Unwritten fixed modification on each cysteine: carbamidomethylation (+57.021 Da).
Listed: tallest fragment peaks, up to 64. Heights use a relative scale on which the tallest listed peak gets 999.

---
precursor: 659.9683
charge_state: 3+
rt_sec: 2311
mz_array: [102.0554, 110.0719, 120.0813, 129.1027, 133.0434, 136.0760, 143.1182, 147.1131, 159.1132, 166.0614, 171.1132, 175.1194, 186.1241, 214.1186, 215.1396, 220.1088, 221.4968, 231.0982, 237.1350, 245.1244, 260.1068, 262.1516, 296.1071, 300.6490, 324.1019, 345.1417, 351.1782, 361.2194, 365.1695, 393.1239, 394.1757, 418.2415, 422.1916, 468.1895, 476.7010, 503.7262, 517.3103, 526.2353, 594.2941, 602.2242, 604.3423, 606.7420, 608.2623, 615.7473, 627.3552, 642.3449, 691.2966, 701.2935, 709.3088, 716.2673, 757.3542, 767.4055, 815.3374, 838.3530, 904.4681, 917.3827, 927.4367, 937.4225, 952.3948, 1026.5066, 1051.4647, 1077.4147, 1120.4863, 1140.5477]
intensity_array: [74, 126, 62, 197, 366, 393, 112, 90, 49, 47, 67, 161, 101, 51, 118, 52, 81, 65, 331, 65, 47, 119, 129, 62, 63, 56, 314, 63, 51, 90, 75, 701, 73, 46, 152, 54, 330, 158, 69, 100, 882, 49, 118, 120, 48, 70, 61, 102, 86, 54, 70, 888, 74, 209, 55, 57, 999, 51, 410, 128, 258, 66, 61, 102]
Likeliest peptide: VHNPCTENVCYSVGVSR (0.99)
Formula: C81H128N26O28S2; Precursor error: -0.1 ppm; Intensity explained: 80%; Bond coverage: 14 of 16; Protein: Signal-induced proliferation-associated 1-like protein 2 (SIPA1L2, Q9P2F8); Species: Homo sapiens; Neutral mass: 1976.883 Da
What each peak is:
102.0554	imm. E
110.0719	imm. H
133.0434	imm. C(cam)
136.0760	imm. Y
175.1194	y1
186.1241	internal NV-CO
214.1186	internal NV
231.0982	internal TE
237.1350	b2
245.1244	y2-NH3
260.1068	internal VC
262.1516	y2
296.1071	internal CY-CO
324.1019	internal CY
345.1417	internal TEN
351.1782	b3
361.2194	y3
418.2415	y4
468.1895	b8-NH3++
476.7010	b8++
517.3103	y5
526.2353	b9++
602.2242	internal PCTEN
604.3423	y6
608.2623	b5
691.2966	b6-H2O
701.2935	internal PCTENV
709.3088	b6
767.4055	y7
838.3530	b7
927.4367	y8
952.3948	b8
1026.5066	y9
1051.4647	b9
1140.5477	y10

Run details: This sample is of Homo sapiens origin. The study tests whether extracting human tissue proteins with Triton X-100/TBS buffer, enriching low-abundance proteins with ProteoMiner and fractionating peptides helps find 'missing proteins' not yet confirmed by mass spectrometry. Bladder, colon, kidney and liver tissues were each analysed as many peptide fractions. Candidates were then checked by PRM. Sample conditions: material: bladder tissue; method: LC-MS/MS, Q Exactive HF. Protease: trypsin. Fragment ions were generated by HCD.